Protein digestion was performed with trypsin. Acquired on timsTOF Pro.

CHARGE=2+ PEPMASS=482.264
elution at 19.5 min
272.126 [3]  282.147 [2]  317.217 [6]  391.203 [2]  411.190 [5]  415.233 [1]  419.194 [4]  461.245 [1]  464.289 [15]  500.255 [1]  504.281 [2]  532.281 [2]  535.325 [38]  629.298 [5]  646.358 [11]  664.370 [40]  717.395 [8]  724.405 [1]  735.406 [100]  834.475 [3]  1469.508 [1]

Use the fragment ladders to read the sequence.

The precursor sits at m/z 482.264 with charge 2+, so the neutral mass is 962.513 Da.

y series read C-terminus first; origin at water plus a proton (19.018):
y 317.217: +298.199 = an unread stretch
y 464.289: +147.072 = F
y 535.325: +71.036 = A
y 664.370: +129.045 = E
y 735.406: +71.036 = A
y 834.475: +99.069 = V
End of the y ladder to MH+: 129.05 = E

Reading, N- to C-terminus: EVAEAF[298.199 Da] (unresolved stretches are given as masses).

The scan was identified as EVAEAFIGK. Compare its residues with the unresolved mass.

IGK weighs 298.200, for the gap of 298.199.
Total: 962.507 Da calculated, 962.513 Da from the precursor.

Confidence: 0.99
Peak annotations:
- 272.126: internal AEA
- 282.147: b3-18
- 317.217: y3
- 411.190: b4-18
- 419.194: internal AEAF
- 464.289: y4
- 535.325: y5
- 629.298: b6-18
- 646.358: y6-18
- 664.370: y6
- 717.395: y7-18
- 735.406: y7
- 834.475: y8